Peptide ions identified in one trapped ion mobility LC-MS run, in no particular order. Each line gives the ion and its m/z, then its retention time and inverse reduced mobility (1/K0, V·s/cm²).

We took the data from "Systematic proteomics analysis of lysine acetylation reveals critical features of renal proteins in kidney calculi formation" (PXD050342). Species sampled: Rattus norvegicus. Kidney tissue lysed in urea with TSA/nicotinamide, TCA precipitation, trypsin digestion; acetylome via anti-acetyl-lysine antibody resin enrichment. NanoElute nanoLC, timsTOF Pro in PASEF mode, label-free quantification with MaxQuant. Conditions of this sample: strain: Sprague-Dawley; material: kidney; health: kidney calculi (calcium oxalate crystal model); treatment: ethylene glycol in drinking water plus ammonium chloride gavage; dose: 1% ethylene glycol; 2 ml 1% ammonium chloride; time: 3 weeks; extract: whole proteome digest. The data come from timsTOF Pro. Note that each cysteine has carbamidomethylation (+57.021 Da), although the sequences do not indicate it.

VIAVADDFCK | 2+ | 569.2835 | 39.4 min | 0.917
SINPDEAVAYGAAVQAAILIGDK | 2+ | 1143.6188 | 81.1 min | 1.289
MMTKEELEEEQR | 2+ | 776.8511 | 15.1 min | 1.061
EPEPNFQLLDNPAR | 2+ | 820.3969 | 58.1 min | 1.089
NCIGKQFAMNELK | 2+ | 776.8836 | 35.6 min | 1.106
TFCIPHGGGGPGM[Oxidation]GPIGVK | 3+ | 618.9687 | 42.6 min | 0.836
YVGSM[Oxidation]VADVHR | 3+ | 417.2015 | 13.7 min | 0.765
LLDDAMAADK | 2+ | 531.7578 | 27.5 min | 0.876
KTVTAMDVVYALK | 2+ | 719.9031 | 58.4 min | 1.069
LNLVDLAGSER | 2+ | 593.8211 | 55.4 min | 0.914
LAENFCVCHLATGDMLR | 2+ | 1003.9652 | 58.9 min | 1.211
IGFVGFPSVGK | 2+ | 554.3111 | 65.4 min | 0.878
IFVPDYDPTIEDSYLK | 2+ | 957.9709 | 74.7 min | 1.198
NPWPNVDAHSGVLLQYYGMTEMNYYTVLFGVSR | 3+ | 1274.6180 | 83.0 min | 1.209
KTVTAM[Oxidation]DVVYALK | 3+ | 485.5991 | 43.9 min | 0.789
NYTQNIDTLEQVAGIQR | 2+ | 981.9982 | 66.0 min | 1.167
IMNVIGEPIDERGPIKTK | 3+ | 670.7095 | 42.7 min | 0.927
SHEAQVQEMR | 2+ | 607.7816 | 8.0 min | 0.913
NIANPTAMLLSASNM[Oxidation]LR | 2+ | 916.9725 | 77.9 min | 1.166
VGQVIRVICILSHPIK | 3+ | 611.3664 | 65.8 min | 0.902
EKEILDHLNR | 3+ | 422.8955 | 16.4 min | 0.763
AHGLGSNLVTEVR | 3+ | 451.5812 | 30.4 min | 0.801
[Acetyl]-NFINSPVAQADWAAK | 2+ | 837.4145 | 74.3 min | 1.101
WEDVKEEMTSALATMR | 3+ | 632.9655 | 65.6 min | 0.863
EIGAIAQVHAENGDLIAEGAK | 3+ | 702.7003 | 46.9 min | 0.990
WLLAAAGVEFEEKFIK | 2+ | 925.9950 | 82.9 min | 1.157
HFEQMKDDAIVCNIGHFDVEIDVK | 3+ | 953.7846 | 66.6 min | 1.169
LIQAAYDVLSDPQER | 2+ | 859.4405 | 56.8 min | 1.122
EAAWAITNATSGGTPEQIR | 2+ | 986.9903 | 50.2 min | 1.198
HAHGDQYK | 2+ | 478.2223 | 3.5 min | 0.842
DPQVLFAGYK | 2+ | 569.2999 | 51.2 min | 0.934
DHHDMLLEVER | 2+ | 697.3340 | 31.3 min | 1.000
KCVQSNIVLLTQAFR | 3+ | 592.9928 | 64.6 min | 0.893
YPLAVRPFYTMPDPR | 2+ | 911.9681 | 63.0 min | 1.183
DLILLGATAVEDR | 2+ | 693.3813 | 72.7 min | 1.032
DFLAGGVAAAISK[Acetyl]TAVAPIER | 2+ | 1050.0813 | 80.7 min | 1.363
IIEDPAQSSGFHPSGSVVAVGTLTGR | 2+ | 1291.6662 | 58.2 min | 1.342
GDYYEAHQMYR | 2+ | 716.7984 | 18.0 min | 1.019
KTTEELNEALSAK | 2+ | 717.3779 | 20.7 min | 1.035
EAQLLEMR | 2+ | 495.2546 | 36.2 min | 0.853
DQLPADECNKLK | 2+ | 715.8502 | 16.0 min | 1.030
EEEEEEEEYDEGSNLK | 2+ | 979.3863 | 19.9 min | 1.133
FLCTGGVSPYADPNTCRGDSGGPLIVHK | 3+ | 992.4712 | 49.0 min | 1.099
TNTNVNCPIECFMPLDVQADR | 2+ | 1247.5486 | 77.1 min | 1.312
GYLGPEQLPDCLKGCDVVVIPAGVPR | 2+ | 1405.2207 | 76.4 min | 1.343
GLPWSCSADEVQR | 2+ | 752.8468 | 42.8 min | 1.019
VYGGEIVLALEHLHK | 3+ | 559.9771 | 70.0 min | 0.883
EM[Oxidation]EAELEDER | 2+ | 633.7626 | 12.4 min | 0.946
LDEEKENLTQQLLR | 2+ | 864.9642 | 43.0 min | 1.133
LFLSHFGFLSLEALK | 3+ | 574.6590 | 80.2 min | 0.896
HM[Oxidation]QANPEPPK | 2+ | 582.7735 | 7.5 min | 0.892
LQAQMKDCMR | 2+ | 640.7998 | 11.9 min | 0.984
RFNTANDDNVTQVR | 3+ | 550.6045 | 13.8 min | 0.882
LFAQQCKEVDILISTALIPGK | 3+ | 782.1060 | 79.5 min | 1.077
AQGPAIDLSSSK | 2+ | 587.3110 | 25.4 min | 0.921
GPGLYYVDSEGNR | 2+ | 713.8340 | 34.3 min | 0.988
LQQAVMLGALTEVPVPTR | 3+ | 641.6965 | 78.5 min | 0.983